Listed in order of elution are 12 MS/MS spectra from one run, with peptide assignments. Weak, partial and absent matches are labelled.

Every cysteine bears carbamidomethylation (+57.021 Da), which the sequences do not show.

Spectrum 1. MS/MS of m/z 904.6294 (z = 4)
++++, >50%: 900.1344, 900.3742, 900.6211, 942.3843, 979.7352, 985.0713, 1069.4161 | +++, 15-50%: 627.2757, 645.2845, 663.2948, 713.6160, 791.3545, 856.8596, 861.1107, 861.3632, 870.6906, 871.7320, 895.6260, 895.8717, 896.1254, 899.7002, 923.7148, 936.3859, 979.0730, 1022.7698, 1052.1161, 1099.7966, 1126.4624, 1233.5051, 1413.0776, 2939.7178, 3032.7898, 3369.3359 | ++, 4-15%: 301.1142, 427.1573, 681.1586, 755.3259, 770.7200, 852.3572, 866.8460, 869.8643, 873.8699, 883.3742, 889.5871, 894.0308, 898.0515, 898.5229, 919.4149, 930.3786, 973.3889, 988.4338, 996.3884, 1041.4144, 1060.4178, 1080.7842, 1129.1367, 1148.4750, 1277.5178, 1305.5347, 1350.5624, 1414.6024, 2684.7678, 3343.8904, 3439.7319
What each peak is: none
Candidates: no peptide assigned

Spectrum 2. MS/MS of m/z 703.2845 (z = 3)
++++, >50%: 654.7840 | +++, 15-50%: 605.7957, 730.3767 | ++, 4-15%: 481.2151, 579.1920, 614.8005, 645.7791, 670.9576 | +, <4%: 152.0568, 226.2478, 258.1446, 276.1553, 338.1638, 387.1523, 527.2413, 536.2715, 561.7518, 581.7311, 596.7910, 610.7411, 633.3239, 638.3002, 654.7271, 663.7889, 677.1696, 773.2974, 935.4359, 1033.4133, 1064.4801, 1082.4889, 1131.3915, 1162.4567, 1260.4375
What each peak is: none
Candidates: unidentified

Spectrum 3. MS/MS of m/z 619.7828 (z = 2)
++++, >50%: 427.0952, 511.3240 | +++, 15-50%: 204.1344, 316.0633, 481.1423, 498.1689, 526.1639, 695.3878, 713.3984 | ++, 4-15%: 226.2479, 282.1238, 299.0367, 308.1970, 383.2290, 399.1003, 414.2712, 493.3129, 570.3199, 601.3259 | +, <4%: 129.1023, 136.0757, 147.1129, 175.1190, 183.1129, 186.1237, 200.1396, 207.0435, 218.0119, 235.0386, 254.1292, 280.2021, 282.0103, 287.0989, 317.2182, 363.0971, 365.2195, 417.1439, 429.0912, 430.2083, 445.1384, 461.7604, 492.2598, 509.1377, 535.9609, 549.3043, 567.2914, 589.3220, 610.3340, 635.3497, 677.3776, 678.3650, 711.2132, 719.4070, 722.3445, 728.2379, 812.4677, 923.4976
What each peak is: none
Candidates: unknown

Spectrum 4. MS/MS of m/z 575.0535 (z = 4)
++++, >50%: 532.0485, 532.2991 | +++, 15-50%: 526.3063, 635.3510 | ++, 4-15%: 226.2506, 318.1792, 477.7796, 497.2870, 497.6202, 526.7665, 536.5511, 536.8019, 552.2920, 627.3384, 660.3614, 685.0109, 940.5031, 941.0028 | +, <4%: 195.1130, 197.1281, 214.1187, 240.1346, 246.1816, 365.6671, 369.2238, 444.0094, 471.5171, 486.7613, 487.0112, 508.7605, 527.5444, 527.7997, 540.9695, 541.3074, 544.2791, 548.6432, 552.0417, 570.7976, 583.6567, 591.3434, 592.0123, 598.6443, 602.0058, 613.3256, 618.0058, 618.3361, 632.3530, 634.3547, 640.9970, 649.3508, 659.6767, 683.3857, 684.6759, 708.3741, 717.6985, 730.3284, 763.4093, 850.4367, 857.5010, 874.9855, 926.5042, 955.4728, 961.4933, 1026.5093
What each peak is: [(246.1816, "y2"), (570.7976, "y11(2+)"), (618.3361, "y12-H2O(2+)"), (627.3384, "y12(2+)"), (1026.5093, "b21(2+)")]
Candidates:
1. ISDSVSVLGEGIVKGSSYEGSVK (prob. 0.25)

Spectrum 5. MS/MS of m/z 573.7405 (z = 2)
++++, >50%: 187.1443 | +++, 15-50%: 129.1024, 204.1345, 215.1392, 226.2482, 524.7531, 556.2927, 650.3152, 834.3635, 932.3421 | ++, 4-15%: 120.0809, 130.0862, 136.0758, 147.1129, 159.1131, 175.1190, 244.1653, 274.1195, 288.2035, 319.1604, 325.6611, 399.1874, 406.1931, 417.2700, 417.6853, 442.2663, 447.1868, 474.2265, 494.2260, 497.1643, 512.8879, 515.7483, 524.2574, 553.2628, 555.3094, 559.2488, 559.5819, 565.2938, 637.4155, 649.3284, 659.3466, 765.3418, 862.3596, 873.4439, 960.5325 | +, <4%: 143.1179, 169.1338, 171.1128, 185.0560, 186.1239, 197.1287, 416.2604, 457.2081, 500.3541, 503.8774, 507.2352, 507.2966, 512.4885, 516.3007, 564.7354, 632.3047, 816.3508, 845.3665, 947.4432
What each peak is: none
Candidates: no peptide assigned

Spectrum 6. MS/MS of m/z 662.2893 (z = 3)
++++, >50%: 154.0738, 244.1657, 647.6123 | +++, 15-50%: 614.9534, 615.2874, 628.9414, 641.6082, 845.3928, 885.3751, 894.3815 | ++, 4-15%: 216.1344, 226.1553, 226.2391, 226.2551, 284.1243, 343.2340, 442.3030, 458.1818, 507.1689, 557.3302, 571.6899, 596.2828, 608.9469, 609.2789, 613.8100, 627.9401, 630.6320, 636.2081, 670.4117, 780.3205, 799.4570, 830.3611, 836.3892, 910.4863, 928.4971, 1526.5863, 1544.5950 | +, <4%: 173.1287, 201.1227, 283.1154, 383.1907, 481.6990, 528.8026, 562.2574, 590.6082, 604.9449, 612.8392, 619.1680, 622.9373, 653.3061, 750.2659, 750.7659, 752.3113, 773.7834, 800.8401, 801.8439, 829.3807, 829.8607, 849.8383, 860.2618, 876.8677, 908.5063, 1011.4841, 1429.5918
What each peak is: none
Candidates: no peptide assigned

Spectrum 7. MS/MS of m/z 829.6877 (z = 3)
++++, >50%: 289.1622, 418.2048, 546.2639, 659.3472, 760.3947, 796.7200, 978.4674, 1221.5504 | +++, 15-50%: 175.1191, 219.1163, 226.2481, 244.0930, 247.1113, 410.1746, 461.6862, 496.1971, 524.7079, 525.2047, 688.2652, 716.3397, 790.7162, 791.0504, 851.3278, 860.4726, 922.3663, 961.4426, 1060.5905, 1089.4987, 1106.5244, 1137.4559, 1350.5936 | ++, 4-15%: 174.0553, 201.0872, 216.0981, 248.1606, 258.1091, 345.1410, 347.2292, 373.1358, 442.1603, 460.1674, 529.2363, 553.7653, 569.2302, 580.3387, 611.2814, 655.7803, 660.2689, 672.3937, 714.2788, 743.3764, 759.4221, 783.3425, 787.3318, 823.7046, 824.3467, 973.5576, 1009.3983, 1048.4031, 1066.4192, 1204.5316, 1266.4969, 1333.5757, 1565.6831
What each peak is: none
Candidates: unassigned

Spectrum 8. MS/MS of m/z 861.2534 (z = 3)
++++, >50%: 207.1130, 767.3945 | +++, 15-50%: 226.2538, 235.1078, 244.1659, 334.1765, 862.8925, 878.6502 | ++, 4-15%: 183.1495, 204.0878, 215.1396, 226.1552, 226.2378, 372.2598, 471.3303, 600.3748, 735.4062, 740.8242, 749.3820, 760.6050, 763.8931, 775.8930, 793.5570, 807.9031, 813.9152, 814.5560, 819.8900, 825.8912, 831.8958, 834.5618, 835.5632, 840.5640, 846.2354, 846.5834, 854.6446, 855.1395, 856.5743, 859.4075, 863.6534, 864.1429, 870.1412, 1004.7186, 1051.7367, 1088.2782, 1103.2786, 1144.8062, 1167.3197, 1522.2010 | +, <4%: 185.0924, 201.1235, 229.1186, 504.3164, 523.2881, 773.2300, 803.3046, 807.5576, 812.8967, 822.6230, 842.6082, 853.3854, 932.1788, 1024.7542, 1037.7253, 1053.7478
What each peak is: none
Candidates: unknown

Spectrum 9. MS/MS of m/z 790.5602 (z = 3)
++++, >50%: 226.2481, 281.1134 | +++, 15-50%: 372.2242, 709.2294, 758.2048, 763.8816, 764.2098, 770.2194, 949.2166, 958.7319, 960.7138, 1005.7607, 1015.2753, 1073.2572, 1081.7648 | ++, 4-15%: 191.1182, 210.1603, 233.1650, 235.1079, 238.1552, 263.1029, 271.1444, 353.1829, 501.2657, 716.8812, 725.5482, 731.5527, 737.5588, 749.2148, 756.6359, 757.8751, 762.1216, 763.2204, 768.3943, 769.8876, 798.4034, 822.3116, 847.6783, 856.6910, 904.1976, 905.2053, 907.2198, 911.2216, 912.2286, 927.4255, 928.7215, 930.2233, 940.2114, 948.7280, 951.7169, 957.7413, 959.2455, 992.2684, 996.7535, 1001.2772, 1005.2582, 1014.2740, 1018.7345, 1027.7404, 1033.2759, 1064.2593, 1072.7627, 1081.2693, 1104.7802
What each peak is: none
Candidates: none found

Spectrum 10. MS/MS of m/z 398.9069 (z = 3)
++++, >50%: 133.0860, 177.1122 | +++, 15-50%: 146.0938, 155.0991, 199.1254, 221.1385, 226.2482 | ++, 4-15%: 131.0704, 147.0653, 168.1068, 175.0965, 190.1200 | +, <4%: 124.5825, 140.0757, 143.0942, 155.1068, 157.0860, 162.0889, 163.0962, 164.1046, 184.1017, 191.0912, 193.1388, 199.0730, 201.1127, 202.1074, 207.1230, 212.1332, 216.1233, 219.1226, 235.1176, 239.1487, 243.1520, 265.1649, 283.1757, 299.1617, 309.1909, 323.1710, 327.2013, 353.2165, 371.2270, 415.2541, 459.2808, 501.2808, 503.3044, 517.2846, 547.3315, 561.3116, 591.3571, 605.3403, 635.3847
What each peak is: none
Candidates: not identified

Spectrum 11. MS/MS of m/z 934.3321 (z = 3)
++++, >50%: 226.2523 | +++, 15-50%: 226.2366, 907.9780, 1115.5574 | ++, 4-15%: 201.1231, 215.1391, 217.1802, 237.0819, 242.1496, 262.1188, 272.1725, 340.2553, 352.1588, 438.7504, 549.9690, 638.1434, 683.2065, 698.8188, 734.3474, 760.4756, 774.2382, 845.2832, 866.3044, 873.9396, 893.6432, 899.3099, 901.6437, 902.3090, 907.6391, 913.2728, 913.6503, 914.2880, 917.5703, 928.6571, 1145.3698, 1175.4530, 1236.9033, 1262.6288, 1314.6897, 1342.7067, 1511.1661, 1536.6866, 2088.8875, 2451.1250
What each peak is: none
Candidates: not identified

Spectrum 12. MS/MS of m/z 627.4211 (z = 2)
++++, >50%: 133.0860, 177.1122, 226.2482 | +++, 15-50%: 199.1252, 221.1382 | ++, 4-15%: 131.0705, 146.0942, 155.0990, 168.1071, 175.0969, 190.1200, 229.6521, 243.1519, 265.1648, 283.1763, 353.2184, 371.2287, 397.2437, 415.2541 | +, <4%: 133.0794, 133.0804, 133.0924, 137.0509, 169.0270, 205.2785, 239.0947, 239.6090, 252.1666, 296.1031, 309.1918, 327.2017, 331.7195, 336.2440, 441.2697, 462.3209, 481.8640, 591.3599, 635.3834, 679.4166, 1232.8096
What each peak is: none
Candidates: no peptide assigned

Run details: Sample organism: Arabidopsis thaliana. The study tracks how the Arabidopsis phosphoproteome responds to abscisic acid over time in shoots and roots. Two-week-old wild-type Col-0 seedlings were treated with 50 µM ABA for 0, 15, 30 and 90 min, with three independent biological replicates per condition. The sample: strain: Col-0; genotype: wild type; material: shoot; treatment: abscisic acid (ABA); dose: 50 µM; time: 90 min; extract: phosphopeptide enrichment (HAMMOC). The proteins were cleaved with trypsin. Spectra were acquired by HCD fragmentation; the instrument was Q Exactive.